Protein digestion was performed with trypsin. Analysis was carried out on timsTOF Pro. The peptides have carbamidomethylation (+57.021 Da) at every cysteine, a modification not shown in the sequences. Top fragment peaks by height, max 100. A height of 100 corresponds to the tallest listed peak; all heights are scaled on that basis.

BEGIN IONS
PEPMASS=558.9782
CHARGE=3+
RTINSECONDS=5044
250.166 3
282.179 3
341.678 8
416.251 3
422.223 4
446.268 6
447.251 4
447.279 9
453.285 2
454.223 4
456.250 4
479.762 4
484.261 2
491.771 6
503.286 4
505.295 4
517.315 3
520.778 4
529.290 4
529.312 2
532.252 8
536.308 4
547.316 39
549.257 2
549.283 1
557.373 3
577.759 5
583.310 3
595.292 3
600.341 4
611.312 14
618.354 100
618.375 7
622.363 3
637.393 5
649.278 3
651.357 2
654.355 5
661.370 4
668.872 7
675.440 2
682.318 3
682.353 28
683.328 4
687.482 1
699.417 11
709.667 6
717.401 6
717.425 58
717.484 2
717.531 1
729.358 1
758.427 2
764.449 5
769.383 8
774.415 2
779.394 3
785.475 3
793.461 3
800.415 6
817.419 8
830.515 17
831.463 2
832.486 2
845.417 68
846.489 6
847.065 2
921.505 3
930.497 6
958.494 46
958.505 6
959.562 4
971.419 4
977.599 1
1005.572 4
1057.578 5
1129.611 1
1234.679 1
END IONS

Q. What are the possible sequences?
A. RPELDAYLVATSIAR (confident, 99%)

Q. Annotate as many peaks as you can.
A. 341.678 is b6^2, 446.268 is y4, 479.762 is b8^2, 520.778 is b9-NH3^2, 529.290 is b9^2, 529.312 is y5-H2O, 547.316 is y5, 600.341 is y6-H2O, 611.312 is b5, 618.354 is y6, 654.355 is a6, 682.353 is b6, 699.417 is y7-H2O, 717.425 is y7, 817.419 is a7, 830.515 is y8, 845.417 is b7, 958.505 is b8, 1057.578 is b9

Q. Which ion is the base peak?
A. m/z 618.354 represents y6, namely the last 6 residues (ATSIAR), charge 1+.

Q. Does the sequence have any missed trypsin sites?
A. No missed sites.

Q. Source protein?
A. Small ribosomal subunit protein uS3 (rpsC, A5FMZ4), residues 107 to 121.

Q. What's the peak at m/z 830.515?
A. The annotation at m/z 830.515 is y8, which stands for the last 8 residues (LVATSIAR), charge 1+.